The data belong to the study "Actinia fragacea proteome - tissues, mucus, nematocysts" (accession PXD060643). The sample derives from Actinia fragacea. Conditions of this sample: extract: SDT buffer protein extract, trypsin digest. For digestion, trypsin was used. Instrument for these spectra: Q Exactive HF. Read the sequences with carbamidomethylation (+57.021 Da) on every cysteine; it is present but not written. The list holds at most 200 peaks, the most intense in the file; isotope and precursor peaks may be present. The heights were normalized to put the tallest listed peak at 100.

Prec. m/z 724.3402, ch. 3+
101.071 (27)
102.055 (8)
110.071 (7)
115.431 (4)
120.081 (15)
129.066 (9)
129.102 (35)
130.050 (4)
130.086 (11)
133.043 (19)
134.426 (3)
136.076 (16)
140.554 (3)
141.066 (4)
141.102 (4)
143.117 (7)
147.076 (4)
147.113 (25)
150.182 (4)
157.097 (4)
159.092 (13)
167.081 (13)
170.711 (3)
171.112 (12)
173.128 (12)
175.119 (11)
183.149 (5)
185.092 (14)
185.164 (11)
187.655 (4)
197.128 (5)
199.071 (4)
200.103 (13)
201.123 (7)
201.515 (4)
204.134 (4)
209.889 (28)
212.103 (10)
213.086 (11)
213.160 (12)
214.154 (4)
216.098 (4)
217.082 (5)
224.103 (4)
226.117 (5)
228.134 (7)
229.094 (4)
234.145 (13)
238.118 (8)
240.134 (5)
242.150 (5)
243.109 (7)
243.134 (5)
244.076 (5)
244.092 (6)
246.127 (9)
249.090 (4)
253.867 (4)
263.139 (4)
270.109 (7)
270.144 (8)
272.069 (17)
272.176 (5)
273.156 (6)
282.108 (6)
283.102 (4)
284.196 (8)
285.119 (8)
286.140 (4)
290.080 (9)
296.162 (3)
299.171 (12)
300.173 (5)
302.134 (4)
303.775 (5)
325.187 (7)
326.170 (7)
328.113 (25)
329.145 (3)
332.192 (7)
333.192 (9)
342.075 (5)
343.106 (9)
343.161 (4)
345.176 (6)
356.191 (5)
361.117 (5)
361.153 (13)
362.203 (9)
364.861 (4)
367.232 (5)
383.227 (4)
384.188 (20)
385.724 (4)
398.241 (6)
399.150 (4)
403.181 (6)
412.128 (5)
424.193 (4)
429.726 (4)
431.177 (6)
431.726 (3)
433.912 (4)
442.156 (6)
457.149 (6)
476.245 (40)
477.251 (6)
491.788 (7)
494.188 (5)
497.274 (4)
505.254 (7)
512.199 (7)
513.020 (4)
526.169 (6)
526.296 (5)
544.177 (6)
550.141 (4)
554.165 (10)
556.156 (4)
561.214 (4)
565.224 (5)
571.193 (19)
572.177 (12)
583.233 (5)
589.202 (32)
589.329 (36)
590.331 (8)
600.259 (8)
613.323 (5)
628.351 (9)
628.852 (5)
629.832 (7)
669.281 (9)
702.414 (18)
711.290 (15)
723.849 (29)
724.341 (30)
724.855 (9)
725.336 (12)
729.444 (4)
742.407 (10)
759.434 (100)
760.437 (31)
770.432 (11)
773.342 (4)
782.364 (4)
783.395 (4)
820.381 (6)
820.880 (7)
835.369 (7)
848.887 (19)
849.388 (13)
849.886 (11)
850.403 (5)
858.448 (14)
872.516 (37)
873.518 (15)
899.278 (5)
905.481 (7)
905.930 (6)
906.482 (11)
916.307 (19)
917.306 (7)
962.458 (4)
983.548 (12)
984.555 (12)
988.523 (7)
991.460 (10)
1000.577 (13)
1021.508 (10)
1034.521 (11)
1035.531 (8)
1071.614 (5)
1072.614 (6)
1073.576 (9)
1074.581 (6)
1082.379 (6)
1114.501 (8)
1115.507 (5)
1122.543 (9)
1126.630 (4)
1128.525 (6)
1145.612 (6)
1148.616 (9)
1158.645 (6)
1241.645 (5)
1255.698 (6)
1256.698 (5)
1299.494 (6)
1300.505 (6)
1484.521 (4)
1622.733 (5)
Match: ECANNPDDPSAQLGLINQSK - near certain
Modified residues: only the fixed ones | Monoisotopic mass: 2169.9961 Da | Intensity explained: 47% | Source protein: Talin-2-like (LOC116304195, A0A6P8IU60) | Neutral mass: 2169.999 Da
Assigned peaks: [(101.071, "Imm-Q"), (102.055, "a1"), (129.102, "y1-18"), (130.086, "y1-17"), (133.043, "Imm-C(cam)"), (147.113, "y1"), (234.145, "y2"), (272.069, "b2-18"), (284.196, "internal LGL"), (290.080, "b2"), (299.171, "internal QLG"), (300.173, "internal QLG M+1"), (328.113, "internal PDD"), (343.106, "b3-18"), (345.176, "y3-17"), (356.191, "internal INQ"), (361.117, "b3"), (362.203, "y3"), (384.188, "internal PSAQ"), (398.241, "internal GLIN"), (442.156, "internal NPDD"), (457.149, "b4-18"), (476.245, "y4"), (477.251, "y4 M+1"), (491.788, "y9-18^2+"), (497.274, "internal PSAQL"), (512.199, "internal PDDPS"), (571.193, "b5-18"), (572.177, "b5-17"), (583.233, "internal PDDPSA"), (589.202, "b5"), (589.329, "y5"), (590.331, "y5 M+1"), (628.351, "y12^2+"), (628.852, "y12^2+ M+1"), (702.414, "y6"), (724.341, "precursor^3+"), (742.407, "y7-17"), (759.434, "y7"), (760.437, "y7 M+1"), (783.395, "y15-17^2+"), (872.516, "y8"), (873.518, "y8 M+1"), (899.278, "b8-17"), (916.307, "b8"), (917.306, "b8 M+1"), (983.548, "y9-17"), (984.555, "y9-17 M+1"), (1000.577, "y9"), (1071.614, "y10"), (1072.614, "y10 M+1"), (1082.379, "b10-18"), (1158.645, "y11"), (1255.698, "y12"), (1256.698, "y12 M+1"), (1299.494, "b12"), (1300.505, "b12 M+1")]